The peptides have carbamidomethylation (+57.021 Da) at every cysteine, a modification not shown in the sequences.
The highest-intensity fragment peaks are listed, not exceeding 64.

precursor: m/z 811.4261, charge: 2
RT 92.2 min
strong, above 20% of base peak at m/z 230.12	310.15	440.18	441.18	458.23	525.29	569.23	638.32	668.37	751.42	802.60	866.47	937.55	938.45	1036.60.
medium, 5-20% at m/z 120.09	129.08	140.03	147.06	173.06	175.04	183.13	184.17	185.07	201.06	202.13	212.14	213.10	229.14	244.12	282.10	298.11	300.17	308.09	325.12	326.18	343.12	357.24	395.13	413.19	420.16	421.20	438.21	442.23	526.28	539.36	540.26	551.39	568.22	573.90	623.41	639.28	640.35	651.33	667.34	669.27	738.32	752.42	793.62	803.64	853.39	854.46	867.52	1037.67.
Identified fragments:
147.06 y1
310.15 y2
438.21 y3
525.29 y4
638.32 y5
751.42 y6
866.47 y7
937.55 y8
1036.60 y9
230.12 b2
343.12 b3
458.23 b4
129.08 y1-H2O
420.16 y3-H2O
421.20 y3-NH3
212.14 b2-H2O
325.12 b3-H2O
440.18 b4-H2O
441.18 b4-NH3
568.22 b5-H2O
569.23 b5-NH3
667.34 b6-H2O
668.37 b6-NH3
853.39 b8-H2O
202.13 a2
738.32 b7-H2O or y13-H2O++
802.60 p-H2O++
442.23 b4-NH3 iso1
526.28 y4 iso1
639.28 y5 iso1
669.27 b6-NH3 iso1
752.42 y6 iso1
867.52 y7 iso1
938.45 y8 iso1
1037.67 y9 iso1
Matches:
1. QTLDQVADILSQYK (prob. 99%)
Mods: none
Precursor mass error: +1.1 ppm
Explained intensity: 75%
Bond coverage: 12 of 13
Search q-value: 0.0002

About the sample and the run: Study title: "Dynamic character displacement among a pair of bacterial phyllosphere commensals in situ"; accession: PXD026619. Species listed for the study: Rhizobium sp. Leaf68 and Sphingomonas sp. Leaf257. Proteolysis was carried out with trypsin. MS instrument: Orbitrap Fusion | fragmentation: HCD. Low-resolution MS/MS; allow 0.5 m/z on fragment masses.